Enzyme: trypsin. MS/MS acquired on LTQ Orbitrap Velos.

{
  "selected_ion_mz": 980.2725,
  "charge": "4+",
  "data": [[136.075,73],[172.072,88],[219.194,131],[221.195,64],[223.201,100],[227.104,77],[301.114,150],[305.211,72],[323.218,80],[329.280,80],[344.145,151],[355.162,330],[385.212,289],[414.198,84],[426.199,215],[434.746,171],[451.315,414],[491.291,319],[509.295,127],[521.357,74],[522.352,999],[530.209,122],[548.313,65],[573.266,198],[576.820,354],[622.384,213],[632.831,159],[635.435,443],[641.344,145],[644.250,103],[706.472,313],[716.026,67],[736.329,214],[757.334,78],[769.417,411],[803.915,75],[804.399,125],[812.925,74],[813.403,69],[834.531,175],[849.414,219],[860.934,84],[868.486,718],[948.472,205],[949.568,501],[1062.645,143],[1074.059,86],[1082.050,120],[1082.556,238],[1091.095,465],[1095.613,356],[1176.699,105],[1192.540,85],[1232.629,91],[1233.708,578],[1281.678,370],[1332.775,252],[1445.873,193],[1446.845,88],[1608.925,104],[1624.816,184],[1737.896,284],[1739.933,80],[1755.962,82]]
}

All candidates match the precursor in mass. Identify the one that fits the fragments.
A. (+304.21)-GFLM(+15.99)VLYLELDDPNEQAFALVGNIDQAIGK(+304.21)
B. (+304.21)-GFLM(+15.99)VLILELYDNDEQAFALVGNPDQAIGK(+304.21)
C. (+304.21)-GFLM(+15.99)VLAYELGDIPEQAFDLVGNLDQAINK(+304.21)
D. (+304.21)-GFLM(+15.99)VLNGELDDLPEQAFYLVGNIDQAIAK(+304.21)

Result: D, (+304.21)-GFLM(+15.99)VLNGELDDLPEQAFYLVGNIDQAIAK(+304.21). The matched b and y ions number 5 for A, 5 for B, 5 for C and 22 for D.

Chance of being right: 99%
Fragment matches: 522.352 y2, 868.486 b5, 1233.708 y9, 949.568 y6, 1091.095 y17^2+, 635.435 y3, 451.315 y1, 769.417 b4, 1281.678 b9, 1095.613 b7, 355.162 PEQ internal, 491.291 b2-H2O, 706.472 y4, 1737.896 b13, 1332.775 y10, 426.199 PEQA internal, 736.329 PEQAFY internal, 622.384 b3, 573.266 PEQAF internal, 1445.873 y11, 1624.816 b12, 834.531 y5, 344.145 LDD internal, 301.114 NGE internal, 1062.645 y7, 509.295 b2, 1176.699 y8, 1608.925 y12, 172.072 NG internal, 414.198 LNGE internal, 1755.962 y13, 227.104 PE internal, 136.075 immonium Y, 305.211 whole tag